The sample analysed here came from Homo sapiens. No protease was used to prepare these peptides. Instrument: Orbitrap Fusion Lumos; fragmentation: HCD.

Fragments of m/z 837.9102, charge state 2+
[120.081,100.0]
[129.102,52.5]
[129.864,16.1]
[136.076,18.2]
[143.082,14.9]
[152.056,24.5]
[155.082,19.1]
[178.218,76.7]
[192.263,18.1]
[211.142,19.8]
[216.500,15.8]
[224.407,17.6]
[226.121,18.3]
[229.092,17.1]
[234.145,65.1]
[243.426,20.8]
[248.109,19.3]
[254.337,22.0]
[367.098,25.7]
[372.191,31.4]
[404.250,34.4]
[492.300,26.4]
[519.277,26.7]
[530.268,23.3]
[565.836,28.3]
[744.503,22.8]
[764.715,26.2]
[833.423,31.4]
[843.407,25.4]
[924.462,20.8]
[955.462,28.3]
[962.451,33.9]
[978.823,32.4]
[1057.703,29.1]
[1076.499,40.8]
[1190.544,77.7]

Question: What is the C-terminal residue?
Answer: Lysine (K).

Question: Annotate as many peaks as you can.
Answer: y2+ +SK (234.145) | y4+ +AV (404.250) | y5+ +D (519.277) | y8+ +EWQ (962.451) | y9+ +N (1076.499) | y10+ +N (1190.544) | b3+ +(-17.03)-QLF (372.191) | y1-H2O+ (129.102) | imm(F) (120.081)

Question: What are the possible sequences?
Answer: (-17.03)-QLFINNEWQDAVSK, probability 99%